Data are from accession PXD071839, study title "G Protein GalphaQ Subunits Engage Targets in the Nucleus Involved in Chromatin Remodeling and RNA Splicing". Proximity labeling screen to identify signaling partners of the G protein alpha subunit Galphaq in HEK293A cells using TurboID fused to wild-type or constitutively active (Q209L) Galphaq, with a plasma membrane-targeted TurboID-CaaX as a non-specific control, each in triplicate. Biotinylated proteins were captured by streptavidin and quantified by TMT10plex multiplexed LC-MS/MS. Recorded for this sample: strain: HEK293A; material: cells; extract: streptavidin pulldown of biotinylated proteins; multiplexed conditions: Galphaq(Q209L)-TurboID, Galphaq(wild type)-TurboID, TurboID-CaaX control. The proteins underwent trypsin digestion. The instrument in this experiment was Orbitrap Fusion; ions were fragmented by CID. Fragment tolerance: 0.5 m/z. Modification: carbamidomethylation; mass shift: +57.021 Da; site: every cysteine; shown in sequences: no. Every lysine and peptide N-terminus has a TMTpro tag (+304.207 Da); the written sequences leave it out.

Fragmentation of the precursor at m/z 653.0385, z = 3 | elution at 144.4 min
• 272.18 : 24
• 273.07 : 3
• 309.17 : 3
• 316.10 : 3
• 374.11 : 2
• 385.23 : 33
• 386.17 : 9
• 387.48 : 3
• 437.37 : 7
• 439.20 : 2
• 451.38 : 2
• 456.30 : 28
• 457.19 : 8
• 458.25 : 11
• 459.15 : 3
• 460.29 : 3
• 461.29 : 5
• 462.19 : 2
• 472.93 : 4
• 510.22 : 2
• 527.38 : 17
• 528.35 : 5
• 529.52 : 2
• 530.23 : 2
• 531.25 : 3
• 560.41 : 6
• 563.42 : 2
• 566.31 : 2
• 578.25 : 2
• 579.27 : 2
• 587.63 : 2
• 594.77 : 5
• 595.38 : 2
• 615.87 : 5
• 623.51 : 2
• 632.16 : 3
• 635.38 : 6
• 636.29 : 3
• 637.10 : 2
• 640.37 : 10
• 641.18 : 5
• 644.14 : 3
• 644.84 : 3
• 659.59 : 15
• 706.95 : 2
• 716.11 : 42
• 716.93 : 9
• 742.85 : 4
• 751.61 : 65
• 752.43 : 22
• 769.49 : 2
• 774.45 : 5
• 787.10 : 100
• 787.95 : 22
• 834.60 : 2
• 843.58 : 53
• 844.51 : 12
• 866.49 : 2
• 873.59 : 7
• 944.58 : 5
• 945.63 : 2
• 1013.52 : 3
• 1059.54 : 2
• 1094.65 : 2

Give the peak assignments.
m/z 272.18: y2
m/z 385.23: y3
m/z 386.17: y3 M+1
m/z 456.30: y4
m/z 457.19: y4 M+1
m/z 527.38: y5
m/z 528.35: y5 M+1
m/z 640.37: y6
m/z 641.18: y6 M+1
m/z 659.59: b9^2 or b3
m/z 716.11: b10^2
m/z 751.61: b11^2
m/z 769.49: y7
m/z 774.45: b4
m/z 787.10: b12^2
m/z 843.58: b13^2
m/z 873.59: b5
m/z 944.58: b6
m/z 945.63: b6 M+1
m/z 1013.52: y9
m/z 1059.54: b7

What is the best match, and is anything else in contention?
{"ILQDVADEEIAALPR": "99%"}

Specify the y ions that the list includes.
y2, y3, y4, y5, y6, y7 and y9.

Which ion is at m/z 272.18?
m/z 272.18: y2, the last 2 residues (PR), charge 1+.